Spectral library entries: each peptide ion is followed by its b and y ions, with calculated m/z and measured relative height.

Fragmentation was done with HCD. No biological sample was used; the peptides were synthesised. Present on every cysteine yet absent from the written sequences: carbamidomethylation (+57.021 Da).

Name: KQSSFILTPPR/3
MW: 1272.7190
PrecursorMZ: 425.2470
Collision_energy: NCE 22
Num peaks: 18
175.119 9 y1
185.116 14 y3²⁺
235.640 13 y4²⁺
257.161 1 b2
272.172 7 y2
292.182 5 y5²⁺
346.192 3 b6²⁺
369.224 96 y3
402.734 7 b7²⁺
431.225 4 b4
453.258 12 b8²⁺
470.272 100 y4
578.293 75 b5
583.356 63 y5
691.377 90 b6
696.440 3 y6
804.461 27 b7
905.509 2 b8

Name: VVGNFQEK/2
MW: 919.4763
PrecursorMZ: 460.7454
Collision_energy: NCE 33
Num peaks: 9
147.113 7 y1
199.144 18 b2
256.166 1 b3
276.155 6 y2
404.214 10 y3
551.282 15 y4
665.325 7 y5
722.347 100 y6
821.415 26 y7

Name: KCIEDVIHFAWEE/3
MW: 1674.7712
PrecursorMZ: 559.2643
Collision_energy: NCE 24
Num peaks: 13
148.060 64 y1
277.103 5 y2
289.133 1 b2
498.253 6 b8²⁺
571.787 11 b9²⁺
607.305 47 b10²⁺
646.286 2 b5
700.345 62 b11²⁺
745.355 2 b6
764.866 100 b12²⁺
858.439 3 b7
995.498 2 b8
1213.603 1 b10